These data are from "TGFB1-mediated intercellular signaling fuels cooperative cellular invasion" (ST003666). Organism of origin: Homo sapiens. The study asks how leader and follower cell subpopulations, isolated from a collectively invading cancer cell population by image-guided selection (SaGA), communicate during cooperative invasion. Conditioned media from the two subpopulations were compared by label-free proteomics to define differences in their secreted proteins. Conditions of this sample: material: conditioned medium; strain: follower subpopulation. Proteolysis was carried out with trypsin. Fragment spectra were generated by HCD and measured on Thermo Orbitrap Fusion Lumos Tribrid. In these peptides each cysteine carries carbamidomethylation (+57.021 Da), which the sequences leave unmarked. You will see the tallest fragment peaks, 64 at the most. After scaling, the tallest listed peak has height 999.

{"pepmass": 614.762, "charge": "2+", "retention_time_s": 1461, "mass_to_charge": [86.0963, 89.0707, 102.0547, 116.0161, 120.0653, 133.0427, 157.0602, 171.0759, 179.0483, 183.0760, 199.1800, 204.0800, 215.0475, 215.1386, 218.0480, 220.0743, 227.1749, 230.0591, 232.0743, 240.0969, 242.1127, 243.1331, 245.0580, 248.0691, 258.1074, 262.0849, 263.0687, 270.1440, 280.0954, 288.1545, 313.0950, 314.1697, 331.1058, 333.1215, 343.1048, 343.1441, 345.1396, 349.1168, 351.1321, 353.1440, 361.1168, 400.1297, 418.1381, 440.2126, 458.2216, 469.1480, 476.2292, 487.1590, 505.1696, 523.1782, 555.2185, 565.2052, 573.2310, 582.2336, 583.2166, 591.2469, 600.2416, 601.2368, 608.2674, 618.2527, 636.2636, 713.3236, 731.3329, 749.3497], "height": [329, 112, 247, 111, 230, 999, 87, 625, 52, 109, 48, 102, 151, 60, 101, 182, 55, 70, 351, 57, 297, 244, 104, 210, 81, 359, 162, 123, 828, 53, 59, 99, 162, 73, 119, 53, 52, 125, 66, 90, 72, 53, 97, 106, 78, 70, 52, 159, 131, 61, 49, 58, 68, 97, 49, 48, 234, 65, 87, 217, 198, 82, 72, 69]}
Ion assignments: 120.0653 (y1), 280.0954 (y2), 351.1321 (y3), 248.0691 (b2), 349.1168 (b3), 523.1782 (b5), 636.2636 (b6), 749.3497 (b7), 102.0547 (y1-H2O), 262.0849 (y2-H2O), 333.1215 (y3-H2O), 230.0591 (b2-H2O), 331.1058 (b3-H2O), 418.1381 (b4-H2O), 505.1696 (b5-H2O), 618.2527 (b6-H2O), 731.3329 (b7-H2O), 133.0427 (a1), 220.0743 (a2), 608.2674 (a6), 199.1800 (int LL-CO), 204.0800 (int AC-CO), 215.1386 (int LE-CO), 227.1749 (int LL), 232.0743 (int AC), 243.1331 (int LE), 270.1440 (int SSL-H2O), 288.1545 (int SSL), 314.1697 (int LEA), 343.1048 (int EAC-H2O), 361.1168 (int EAC), 86.0963 (Imm-L/I)
Hits:
1) CSTSSLLEACT: 99%
Monoisotopic mass: 1227.5111 Da
Matched intensity: 63%
Cleavages seen: 8 of 10
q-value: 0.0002
From protein: Serotransferrin (TF, P02787)
Position in protein: 684-694
Measured neutral mass: 1227.509 Da
Specificity: one end was not made by the enzyme
Residues whose order the peaks leave open: C1-S2